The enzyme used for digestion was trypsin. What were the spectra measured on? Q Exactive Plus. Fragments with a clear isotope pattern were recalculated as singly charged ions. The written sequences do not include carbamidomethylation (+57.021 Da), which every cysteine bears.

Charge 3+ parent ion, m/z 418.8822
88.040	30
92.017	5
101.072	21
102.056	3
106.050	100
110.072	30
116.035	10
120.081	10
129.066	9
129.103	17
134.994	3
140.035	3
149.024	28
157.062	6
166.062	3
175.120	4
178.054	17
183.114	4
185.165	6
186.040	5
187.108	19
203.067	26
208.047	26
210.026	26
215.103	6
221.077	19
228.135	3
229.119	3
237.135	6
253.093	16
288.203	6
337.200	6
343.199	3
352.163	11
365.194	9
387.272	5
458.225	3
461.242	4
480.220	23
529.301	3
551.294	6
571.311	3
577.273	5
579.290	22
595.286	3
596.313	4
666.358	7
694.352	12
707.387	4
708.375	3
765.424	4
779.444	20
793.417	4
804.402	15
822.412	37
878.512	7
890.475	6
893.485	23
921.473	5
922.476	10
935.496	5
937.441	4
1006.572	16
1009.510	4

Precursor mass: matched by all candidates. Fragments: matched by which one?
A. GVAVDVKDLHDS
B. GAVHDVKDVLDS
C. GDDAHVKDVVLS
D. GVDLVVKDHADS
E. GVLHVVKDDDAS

Answer: B (GAVHDVKDVLDS).

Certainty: high, 99%
Annotation: y1-H2O 88.040, a2 101.072, y1 106.050, imm(H) 110.072, b2 129.066, DV-CO internal 187.108, y2-H2O 203.067, DV internal 215.103, y2 221.077, b3 228.135, LD internal 229.119, VH internal 237.135, HD internal 253.093, a4 337.200, DVK internal 343.199, VHD internal 352.163, b4 365.194, DVKD internal 458.225, b9^2 461.242, b5 480.220, a6 551.294, b6 579.290, b7 707.387, b8-H2O 804.402, b8 822.412, a9 893.485, b9 921.473